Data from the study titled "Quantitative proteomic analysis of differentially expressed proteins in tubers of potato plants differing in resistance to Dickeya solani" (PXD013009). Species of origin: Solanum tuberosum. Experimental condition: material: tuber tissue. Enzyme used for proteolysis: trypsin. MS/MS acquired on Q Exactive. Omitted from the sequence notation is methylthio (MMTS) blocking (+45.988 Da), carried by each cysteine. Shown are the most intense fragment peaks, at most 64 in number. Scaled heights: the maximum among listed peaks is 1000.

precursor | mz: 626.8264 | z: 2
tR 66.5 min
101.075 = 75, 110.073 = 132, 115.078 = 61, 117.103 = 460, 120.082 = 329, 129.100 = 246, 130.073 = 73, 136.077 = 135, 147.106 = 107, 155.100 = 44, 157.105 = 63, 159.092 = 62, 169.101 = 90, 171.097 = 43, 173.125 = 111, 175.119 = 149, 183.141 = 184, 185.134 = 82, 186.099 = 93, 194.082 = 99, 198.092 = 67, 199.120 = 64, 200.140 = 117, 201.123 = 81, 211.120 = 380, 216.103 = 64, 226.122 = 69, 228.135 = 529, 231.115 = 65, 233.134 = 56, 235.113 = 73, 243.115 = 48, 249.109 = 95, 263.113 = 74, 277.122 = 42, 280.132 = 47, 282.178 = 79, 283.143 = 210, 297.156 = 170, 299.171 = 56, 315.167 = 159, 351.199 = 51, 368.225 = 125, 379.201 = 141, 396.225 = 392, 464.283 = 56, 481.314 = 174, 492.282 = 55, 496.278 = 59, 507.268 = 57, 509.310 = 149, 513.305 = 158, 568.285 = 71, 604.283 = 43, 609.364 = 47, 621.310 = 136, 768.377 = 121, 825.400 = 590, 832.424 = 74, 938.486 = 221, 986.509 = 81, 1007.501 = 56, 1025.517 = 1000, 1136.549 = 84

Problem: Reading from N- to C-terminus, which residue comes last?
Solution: Arginine, symbol R.

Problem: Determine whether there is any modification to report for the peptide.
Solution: None to report.

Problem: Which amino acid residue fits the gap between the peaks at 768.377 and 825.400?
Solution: gap=57.023; residue=glycine (G); residue mass=57.021

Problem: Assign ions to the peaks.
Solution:
ion	m/z
y_1	175.119
y_4	507.268
y_5	621.310
y_6	768.377
y_7	825.400
y_8	938.486
y_9	1025.517
b_2	228.135
b_3	315.167
y_5-NH3	604.283
y_9-H2O	1007.501
y_10-NH3	1136.549
y_10-H2O++	568.285
b_3-H2O	297.156
a_2	200.140
SL internal	201.123
Imm-F	120.082

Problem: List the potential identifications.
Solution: VQSLGFNQGFR (confidence 99%)